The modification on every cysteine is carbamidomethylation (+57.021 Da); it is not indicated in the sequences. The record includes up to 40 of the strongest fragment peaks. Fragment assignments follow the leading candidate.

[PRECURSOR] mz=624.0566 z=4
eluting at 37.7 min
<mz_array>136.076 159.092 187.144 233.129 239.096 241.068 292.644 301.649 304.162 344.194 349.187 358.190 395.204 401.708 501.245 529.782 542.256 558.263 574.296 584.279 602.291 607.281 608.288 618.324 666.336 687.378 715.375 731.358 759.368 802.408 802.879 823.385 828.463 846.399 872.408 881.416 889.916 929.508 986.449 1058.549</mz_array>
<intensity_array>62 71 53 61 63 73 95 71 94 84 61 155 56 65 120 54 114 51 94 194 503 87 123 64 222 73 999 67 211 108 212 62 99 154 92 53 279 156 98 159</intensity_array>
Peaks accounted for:
715.375,b6
602.291,b5
889.916,b16^2+
666.336,y11^2+
802.879,y14^2+
759.368,y13^2+
584.279,b5-18
1058.549,y9
929.508,y8
358.190,b6^2+
846.399,y15^2+
501.245,b4
802.408,b7
828.463,y7
292.644,b5-18^2+
574.296,a5
304.162,y2
872.408,b8-17
687.378,a6
159.092,imm W
301.649,b5^2+
401.708,b7^2+
618.324,y5
349.187,b6-18^2+
529.782,y9^2+
Shortlist:
- SREQTLSSSGESWETLPGKEER (highly likely, 90%)
Modified residues: none; Error: +7.8 ppm; Taxon: Homo sapiens; Measured neutral mass: 2492.197 Da; Stretches of unproven order: S1-Q4, G10-E11, S12-W13, G18-E20, E21-R22

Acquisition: The origin of the sample is Homo sapiens. The proteins underwent trypsin digestion. Ion dissociation was performed by HCD.